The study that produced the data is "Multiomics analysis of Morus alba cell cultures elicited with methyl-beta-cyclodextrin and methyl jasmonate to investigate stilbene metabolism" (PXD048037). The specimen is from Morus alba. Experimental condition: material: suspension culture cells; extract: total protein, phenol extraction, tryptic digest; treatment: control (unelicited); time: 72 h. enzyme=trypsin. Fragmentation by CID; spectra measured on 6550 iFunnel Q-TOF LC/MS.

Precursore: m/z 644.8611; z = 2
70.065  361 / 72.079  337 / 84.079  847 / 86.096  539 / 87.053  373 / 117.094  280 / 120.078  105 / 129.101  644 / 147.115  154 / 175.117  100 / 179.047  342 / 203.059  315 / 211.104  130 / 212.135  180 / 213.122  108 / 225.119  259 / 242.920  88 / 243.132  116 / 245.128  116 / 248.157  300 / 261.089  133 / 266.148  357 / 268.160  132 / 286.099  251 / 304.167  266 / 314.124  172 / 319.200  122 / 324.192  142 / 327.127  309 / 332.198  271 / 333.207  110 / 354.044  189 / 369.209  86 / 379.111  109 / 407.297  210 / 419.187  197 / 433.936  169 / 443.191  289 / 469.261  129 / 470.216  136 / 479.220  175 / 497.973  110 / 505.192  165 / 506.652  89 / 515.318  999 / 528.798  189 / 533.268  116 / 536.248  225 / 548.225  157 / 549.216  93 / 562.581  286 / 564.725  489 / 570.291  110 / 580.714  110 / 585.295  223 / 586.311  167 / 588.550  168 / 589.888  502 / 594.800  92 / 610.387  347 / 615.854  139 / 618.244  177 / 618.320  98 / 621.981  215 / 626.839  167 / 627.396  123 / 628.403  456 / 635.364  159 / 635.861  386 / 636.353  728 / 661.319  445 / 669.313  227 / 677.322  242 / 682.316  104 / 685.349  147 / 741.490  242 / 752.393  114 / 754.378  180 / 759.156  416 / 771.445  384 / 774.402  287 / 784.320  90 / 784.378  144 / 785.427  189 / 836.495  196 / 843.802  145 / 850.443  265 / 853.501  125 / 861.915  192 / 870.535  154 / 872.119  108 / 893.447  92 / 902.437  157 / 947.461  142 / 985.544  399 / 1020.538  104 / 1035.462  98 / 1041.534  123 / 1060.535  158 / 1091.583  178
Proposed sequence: (+27.99)-FKDEIIPVATK 0.80; FK(+27.99)DEIIPVATK 0.10
Too few site-determining ions to place the modification firmly.
Source protein: acetyl-CoA C-acyltransferase (L484_017921, W9RJR4); Residues: 236-246; Precursor neutral mass: 1287.708 Da
Ion assignments for the first candidate:
515.318 y5
636.353 prec-NH3^2+
129.101 y1-H2O
86.096 immonium L/I
628.403 y6
661.319 b5
985.544 y9
635.861 prec-H2O^2+
70.065 immonium P
610.387 y6-H2O
72.079 immonium V
248.157 y2
774.402 b6
304.167 b2
741.490 y7
419.187 b3
548.225 b4
870.535 y8
147.115 y1
853.501 y8-NH3
319.200 y3